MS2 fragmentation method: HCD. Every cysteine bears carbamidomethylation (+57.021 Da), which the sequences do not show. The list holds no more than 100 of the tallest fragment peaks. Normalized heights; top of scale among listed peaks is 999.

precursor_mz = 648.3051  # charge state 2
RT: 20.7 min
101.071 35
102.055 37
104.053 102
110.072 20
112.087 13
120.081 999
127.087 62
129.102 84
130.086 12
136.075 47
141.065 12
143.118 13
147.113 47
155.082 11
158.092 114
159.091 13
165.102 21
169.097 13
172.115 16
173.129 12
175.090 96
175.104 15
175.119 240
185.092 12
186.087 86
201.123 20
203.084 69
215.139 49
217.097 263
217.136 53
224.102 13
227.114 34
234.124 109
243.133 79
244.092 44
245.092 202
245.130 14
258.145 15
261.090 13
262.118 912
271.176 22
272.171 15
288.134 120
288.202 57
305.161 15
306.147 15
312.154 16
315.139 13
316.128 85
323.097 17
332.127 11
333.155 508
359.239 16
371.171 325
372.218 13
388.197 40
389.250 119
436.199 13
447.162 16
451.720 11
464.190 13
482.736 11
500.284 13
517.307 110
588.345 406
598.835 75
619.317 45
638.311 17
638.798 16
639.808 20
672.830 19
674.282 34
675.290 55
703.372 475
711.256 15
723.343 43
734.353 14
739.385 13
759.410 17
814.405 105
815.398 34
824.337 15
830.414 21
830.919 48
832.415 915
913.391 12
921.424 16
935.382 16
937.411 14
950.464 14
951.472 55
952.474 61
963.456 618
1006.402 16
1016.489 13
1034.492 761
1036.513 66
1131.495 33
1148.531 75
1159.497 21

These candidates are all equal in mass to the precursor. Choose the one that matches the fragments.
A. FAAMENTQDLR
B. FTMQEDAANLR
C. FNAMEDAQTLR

It is C, FNAMEDAQTLR. For the b and y ions, the match counts are 3 for A, 3 for B and 12 for C.

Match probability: 99%
Matched peaks:
101.071	Imm-Q
102.055	Imm-E
104.053	Imm-M
112.087	Imm-R-NH3
120.081	Imm-F
158.092	y1-NH3
175.090	int. AM-CO
175.119	y1
186.087	int. NA
203.084	int. AM
215.139	int. TL
234.124	a2
245.092	b2-NH3
261.090	int. ME
262.118	b2
271.176	y2-NH3
288.202	y2
305.161	a3
316.128	b3-NH3
332.127	int. AME
333.155	b3
389.250	y3
500.284	y4-NH3
517.307	y4
588.345	y5
703.372	y6
814.405	y7-H2O
832.415	y7
963.456	y8
1016.489	y9-H2O
1034.492	y9
1148.531	y10